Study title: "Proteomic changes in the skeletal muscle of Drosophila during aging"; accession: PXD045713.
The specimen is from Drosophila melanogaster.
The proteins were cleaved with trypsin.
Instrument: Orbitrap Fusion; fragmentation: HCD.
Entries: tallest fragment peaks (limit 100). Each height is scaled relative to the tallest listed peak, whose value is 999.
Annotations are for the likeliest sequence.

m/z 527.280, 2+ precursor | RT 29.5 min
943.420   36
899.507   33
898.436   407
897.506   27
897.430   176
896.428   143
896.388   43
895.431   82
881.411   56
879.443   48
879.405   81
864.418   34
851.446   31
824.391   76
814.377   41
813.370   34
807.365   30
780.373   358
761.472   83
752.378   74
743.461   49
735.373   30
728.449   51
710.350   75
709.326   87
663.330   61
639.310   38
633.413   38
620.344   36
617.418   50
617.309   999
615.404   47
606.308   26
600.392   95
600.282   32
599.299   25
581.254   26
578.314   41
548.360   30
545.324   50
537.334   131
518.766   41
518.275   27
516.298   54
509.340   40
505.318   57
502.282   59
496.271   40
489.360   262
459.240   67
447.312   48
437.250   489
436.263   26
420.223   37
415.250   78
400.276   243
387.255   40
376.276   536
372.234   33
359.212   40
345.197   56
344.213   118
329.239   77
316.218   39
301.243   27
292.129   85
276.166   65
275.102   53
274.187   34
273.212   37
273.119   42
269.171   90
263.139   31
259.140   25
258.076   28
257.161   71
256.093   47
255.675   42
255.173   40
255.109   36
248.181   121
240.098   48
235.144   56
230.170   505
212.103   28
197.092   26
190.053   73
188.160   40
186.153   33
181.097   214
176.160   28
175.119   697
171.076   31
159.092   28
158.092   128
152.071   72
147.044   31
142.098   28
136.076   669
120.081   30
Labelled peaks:
- y1+ +R, 175.119
- y2+ +V, 274.187
- y3+ +Y, 437.250
- y5+ +SD, 639.310
- y6+ +A, 710.350
- b1+ +(tmt)-N, 344.213
- b2+ +A, 415.250
- b3+ +S, 502.282
- b4+ +D, 617.309
- b5+ +Y, 780.373
- b6+ +V, 879.443
- y1-NH3+, 158.092
- y2-NH3+, 257.161
- y3-NH3+, 420.223
- b4-H2O+, 599.299
- b4-NH3+, 600.282
- a1+, 316.218
- a2+, 387.255
- a5+, 752.378
- a6+, 851.446
- precursor-H2O++, 518.275
- precursor-NH3++, 518.766
- int YV-CO, 235.144
- int YV, 263.139
- immonium Y, 136.076
- tag ion, 230.170
Sequence: (tmt)-NASDYVR
Confidence in the match: high, 99%
Molecular formula: C42[13C]4H73N12[15N]O15
Backbone bonds with an ion: 6 of 6
Protein match: RH13070p (mRpS28, Q8SX15)
Residues: 132-138
Organism: Drosophila melanogaster
Measured neutral mass: 1052.545 Da
Residues the ladder does not order: none